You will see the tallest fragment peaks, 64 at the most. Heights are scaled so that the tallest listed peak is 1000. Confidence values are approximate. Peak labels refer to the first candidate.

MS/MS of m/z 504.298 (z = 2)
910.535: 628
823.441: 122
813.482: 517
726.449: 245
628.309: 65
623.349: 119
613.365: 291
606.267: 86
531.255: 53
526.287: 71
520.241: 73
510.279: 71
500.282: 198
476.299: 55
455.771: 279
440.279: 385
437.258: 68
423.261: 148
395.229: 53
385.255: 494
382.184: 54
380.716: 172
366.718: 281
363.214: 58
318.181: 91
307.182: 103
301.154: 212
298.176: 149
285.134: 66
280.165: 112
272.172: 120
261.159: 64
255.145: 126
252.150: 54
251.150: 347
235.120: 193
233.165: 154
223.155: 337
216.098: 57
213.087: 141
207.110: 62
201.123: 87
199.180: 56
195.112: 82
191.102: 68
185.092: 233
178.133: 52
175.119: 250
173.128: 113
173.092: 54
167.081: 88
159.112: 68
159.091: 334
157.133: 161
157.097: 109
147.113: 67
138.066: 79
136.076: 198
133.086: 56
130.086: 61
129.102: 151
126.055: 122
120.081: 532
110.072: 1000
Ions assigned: 175.12 -> y(1) +R, 272.17 -> y(2) +P, 385.26 -> y(3) +L, 500.28 -> y(4) +D, 613.37 -> y(5) +L, 726.45 -> y(6) +L, 813.48 -> y(7) +S, 910.54 -> y(8) +P, 455.77 -> y(8)^2, 195.11 -> b(2) +PP, 395.23 -> b(4) +SL, 255.15 -> y(2)-17, 280.17 -> internal-PSL-18, 298.18 -> internal-PSL, 526.29 -> internal-PSLLD
Ranked matches:
  PPSLLDLPR 99%
Calculated monoisotopic mass: 1006.5811 Da
Matched intensity: 33%
Observed mass: 1006.581 Da
Cleavage: one end was not made by the enzyme

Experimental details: Taxon: Drosophila melanogaster. Protease for the digest: trypsin. Tandem mass spectra were obtained on Q Exactive by means of HCD fragmentation.